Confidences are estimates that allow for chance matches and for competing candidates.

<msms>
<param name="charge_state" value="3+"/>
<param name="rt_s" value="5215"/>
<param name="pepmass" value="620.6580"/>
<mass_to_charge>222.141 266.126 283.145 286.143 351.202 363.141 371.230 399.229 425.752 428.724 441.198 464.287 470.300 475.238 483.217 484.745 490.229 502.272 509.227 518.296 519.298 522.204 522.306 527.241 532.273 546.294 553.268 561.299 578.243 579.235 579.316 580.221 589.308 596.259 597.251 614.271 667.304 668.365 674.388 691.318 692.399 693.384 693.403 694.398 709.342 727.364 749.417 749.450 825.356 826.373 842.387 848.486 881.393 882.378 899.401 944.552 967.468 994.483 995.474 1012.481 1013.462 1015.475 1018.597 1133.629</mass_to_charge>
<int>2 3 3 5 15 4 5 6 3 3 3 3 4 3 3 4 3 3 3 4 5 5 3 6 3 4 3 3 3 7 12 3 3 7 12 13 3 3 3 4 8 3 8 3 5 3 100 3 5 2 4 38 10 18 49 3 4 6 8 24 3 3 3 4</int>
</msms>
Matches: {"QHNFSLDGLVGIDLFGK": "very strong"}
Explained intensity: 75%
Bonds covered: 12 of 16
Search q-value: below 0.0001
Precursor neutral mass: 1858.952 Da
Stretches of unproven order: Q1-H2, N3-F4, F15-K17
Labelled peaks:
266.13  b2
286.14  LDG internal
351.20  y3
363.14  b3-NH3
441.20  b8-H2O^2
464.29  y4
509.23  b4-H2O
527.24  b4
561.30  y5-H2O
579.32  y5
596.26  b5-H2O
597.25  b5-NH3
614.27  b5
674.39  y6-H2O
692.40  y6
709.34  b6-H2O
727.36  b6
749.42  y7
825.36  b7-NH3
842.39  b7
848.49  y8
881.39  b8-H2O
882.38  b8-NH3
899.40  b8
944.55  y9-NH3
994.48  b9-H2O
995.47  b9-NH3
1012.48  b9
1018.60  y10
1133.63  y11

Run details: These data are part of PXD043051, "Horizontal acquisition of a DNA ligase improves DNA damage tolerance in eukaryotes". Species sampled: Adineta vaga. Sample details: material: whole animal soluble protein extract. Digestion was done with trypsin. For these measurements the instrument was timsTOF Pro.